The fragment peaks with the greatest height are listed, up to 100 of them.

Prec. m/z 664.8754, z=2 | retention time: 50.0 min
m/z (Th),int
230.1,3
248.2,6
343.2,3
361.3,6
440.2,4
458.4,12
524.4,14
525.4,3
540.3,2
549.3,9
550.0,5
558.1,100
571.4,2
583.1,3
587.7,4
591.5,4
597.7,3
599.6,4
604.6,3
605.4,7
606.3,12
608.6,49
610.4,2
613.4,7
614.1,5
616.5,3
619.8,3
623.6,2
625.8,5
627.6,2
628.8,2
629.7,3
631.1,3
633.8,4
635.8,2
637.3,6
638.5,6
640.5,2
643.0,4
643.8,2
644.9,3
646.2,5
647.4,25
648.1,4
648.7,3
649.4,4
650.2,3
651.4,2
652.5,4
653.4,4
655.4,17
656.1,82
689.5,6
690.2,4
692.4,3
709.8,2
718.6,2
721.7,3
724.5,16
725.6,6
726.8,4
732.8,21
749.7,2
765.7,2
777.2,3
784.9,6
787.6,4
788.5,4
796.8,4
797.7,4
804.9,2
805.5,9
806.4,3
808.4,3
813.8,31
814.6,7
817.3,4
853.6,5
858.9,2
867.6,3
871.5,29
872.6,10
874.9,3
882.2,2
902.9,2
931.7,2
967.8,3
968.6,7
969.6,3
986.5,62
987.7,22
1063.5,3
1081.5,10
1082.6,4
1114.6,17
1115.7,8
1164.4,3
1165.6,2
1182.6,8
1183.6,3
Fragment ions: 248.2 -> y2 +TK; 361.3 -> y3 +L; 524.4 -> y4 +Y; 724.5 -> y6 +SI; 871.5 -> y7 +F; 986.5 -> y8 +D; 1114.6 -> y9 +K; 558.1 -> y9^2; 608.6 -> y10^2 +T; 458.4 -> b4; 605.4 -> b5 +F; 692.4 -> b6 +S; 805.5 -> b7 +I; 1081.5 -> b9 +YL; 1182.6 -> b10 +T; 230.1 -> y2-H2O; 853.6 -> y7-H2O; 440.2 -> b4-H2O; 656.1 -> precursor-H2O^2; 525.4 -> y4 13C; 725.6 -> y6 13C; 806.4 -> b7 13C; 872.6 -> y7 13C; 987.7 -> y8 13C; 1082.6 -> b9 13C; 1115.7 -> y9 13C; 1183.6 -> b10 13C
Top hit: LTKDFSIYLTK
How sure: 99%
Competing matches: nothing close
Formula: C63H101N13O18 | Matched intensity: 59% | Backbone bonds with an ion: 10 of 10 | Precursor neutral mass: 1327.736 Da | Order not shown by the fragments: none

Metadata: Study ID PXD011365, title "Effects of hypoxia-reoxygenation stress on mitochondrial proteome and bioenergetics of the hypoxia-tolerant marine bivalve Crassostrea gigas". Sample organism: Magallana gigas. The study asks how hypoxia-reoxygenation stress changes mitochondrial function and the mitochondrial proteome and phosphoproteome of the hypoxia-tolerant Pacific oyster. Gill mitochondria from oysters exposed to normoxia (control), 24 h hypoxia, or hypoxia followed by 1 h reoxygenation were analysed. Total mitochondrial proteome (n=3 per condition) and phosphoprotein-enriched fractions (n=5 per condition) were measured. Experimental condition: material: gill mitochondria. Digestion of the proteins employed trypsin. The technique used to fragment the peptides was CID. Fragments were measured at unit resolution, so match them within 0.5 m/z.